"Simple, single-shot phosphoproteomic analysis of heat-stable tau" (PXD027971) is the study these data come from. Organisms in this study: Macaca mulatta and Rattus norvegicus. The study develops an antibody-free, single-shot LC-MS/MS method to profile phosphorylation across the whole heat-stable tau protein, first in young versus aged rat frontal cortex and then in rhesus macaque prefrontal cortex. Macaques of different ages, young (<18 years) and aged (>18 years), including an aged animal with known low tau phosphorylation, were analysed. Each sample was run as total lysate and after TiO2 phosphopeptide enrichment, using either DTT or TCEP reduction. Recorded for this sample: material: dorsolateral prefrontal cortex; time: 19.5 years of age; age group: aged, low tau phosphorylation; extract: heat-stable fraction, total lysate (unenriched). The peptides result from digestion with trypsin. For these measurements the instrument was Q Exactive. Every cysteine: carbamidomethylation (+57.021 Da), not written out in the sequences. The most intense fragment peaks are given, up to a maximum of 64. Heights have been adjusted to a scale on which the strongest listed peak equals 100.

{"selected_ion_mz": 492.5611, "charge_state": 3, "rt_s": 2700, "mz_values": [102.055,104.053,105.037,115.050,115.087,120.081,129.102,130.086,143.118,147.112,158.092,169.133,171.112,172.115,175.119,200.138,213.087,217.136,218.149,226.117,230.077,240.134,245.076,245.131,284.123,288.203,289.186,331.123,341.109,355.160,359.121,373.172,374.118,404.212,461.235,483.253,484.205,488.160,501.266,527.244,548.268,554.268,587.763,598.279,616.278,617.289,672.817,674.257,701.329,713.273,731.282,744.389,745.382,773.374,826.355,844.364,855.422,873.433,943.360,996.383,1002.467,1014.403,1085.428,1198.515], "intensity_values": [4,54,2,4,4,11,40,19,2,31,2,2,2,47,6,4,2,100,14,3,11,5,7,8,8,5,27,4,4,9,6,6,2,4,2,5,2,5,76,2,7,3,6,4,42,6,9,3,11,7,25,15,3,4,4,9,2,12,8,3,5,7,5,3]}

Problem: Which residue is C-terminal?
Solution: The residue is lysine (K).

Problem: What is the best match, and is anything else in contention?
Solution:
1. MLGGDEEKDPDAAK 0.99

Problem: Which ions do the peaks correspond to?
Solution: [(102.055, "imm E"), (104.053, "imm M"), (115.050, "internal GG"), (129.102, "y(1)-H2O"), (130.086, "y(1)-NH3"), (143.118, "internal LG-CO"), (147.112, "y(1)"), (171.112, "internal LG"), (200.138, "y(2)-H2O"), (213.087, "internal DP"), (217.136, "a(2)"), (218.149, "y(2)"), (230.077, "internal GGD"), (245.076, "internal DE"), (245.131, "b(2)"), (284.123, "internal PDA"), (289.186, "y(3)"), (355.160, "internal PDAA"), (359.121, "internal GGDE"), (373.172, "internal EKD"), (374.118, "internal DEE"), (404.212, "y(4)"), (483.253, "y(5)-H2O"), (501.266, "y(5)"), (587.763, "y(11)^2"), (598.279, "y(6)-H2O"), (616.278, "y(12)^2"), (672.817, "y(13)^2"), (744.389, "y(7)"), (855.422, "y(8)-H2O"), (873.433, "y(8)"), (1002.467, "y(9)")]

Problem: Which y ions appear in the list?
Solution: y1, y2, y3, y4, y5, y7, y8, y9, y11, y12 and y13.

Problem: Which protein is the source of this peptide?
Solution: Complexin-1 (Cplx1, P63041, Rattus norvegicus), residues 19 to 32; number of other genes with the same peptide: 1.